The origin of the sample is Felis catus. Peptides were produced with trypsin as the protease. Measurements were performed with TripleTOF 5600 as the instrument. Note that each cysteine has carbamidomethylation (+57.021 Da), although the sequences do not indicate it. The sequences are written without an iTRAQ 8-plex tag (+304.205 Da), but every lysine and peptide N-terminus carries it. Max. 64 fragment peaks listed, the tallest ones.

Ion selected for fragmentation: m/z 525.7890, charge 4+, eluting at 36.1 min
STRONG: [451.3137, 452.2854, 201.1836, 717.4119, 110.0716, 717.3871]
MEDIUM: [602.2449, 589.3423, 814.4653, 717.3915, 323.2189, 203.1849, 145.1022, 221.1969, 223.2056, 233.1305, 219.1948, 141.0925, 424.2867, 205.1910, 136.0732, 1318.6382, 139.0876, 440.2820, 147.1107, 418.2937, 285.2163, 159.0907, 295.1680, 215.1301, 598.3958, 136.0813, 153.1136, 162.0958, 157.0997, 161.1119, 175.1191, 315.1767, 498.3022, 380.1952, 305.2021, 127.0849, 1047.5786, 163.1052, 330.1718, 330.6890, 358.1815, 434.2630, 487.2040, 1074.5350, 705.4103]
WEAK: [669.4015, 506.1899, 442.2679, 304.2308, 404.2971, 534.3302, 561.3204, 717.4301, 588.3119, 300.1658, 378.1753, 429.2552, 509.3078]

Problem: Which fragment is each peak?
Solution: Imm-H = 110.0716, Imm-Y = 136.0732, b2^2 = 295.1680, b3^2 = 330.6890, a1 = 424.2867, y1 = 451.3137, b1 = 452.2854, b2 = 589.3423, y2 = 598.3958, internal PPYED = 602.2449, b4 = 717.3915, b5 = 814.4653, b9 = 1318.6382

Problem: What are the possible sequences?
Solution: FHAGPPYEDIAFK
Conf.: 99%
Other possibilities: n/a

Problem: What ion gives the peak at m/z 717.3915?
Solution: Identity of m/z 717.3915: b4 - the first 4 residues (FHAG), charge 1+.

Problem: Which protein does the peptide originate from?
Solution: Splicing factor Cactin (CACTIN, A0ABI8ARP2), residues 706 to 718.

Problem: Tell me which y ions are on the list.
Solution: y1 and y2.

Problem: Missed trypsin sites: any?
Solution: None were missed.